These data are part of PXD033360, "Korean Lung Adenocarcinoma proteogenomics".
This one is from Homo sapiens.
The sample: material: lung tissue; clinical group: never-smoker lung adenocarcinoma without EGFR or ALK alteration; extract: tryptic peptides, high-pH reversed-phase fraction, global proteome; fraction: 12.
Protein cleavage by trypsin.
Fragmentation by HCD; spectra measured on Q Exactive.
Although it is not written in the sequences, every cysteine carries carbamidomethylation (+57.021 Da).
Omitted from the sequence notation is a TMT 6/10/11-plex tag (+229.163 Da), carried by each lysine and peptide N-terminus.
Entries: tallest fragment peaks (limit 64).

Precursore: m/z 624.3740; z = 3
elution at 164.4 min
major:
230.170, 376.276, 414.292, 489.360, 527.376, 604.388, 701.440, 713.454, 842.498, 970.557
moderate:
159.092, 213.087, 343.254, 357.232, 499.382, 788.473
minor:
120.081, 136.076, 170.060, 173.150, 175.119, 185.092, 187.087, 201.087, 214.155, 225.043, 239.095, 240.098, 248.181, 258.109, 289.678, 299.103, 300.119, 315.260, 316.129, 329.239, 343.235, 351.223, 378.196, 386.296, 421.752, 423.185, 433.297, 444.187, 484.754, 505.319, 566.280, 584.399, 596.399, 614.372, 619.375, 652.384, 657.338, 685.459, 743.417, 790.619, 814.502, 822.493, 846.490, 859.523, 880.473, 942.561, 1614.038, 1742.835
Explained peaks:
* 527.376 = b3
* 489.360 = y2
* 376.276 = y1
* 701.440 = y4
* 414.292 = b2
* 713.454 = b4
* 842.498 = b5
* 970.557 = b6
* 604.388 = y3
* 230.170 = tag ion
* 788.473 = y5
* 159.092 = W immonium
* 343.254 = b1
* 213.087 = int(PD)
* 499.382 = a3
* 942.561 = a6
* 240.098 = int(EQ-H2O)
* 351.223 = y4++
* 316.129 = int(WE)
* 185.092 = int(SP)
* 685.459 = a4
* 315.260 = a1
* 300.119 = int(SPD)
* 814.502 = a5
* 258.109 = int(EQ)
* 386.296 = a2
* 444.187 = int(WEQ)
Candidate sequences:
* LAIWEQLSPDIK: 0.99
Modifications: only the fixed ones
Molecular formula: C82[13C]8H145N17[15N]2O23
Mass error: +1.7 ppm
Matched intensity: 83%
Bonds covered: 11 of 11
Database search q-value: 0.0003
Protein match: Dehydrogenase/reductase SDR family member 9 (DHRS9, Q9BPW9)
Protein positions: 224-235
Protein's organism: Homo sapiens
Precursor neutral mass: 1870.100 Da
Order not fixed by the main ion series: none